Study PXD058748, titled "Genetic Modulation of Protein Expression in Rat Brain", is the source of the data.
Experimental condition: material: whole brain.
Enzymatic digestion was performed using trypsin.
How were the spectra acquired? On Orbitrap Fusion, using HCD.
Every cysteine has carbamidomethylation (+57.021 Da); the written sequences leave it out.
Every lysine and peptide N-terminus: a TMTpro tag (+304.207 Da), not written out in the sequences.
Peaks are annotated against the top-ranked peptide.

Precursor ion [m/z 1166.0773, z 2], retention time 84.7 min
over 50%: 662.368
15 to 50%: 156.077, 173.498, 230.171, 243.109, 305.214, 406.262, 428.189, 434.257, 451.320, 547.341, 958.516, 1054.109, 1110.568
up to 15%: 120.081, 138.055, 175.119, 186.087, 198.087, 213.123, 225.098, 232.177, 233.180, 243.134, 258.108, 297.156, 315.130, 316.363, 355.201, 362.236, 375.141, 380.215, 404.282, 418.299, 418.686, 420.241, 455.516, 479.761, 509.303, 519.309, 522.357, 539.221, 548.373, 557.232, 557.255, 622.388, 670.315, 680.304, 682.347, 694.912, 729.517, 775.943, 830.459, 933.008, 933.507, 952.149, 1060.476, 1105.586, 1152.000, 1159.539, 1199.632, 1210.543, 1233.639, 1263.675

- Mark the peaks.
  y(1) at 156.08, y(2) at 243.11, y(4) at 428.19, y(5) at 557.23, y(6) at 670.32, b(1) at 434.26, b(2) at 547.34, b(3) at 662.37, b(5) at 830.46, b(6) at 958.52, b(7) at 1105.59, b(8) at 1233.64, y(2)-H2O at 225.10, y(5)-H2O at 539.22, a(1) at 406.26, int GQ at 186.09, int LE at 243.13, int QE at 258.11, int PAQ at 297.16, int QEG at 315.13, F immonium at 120.08, intact tag at 305.21

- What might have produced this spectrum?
    ELDPAQFQEGLELEGQSH (near certain, 99%)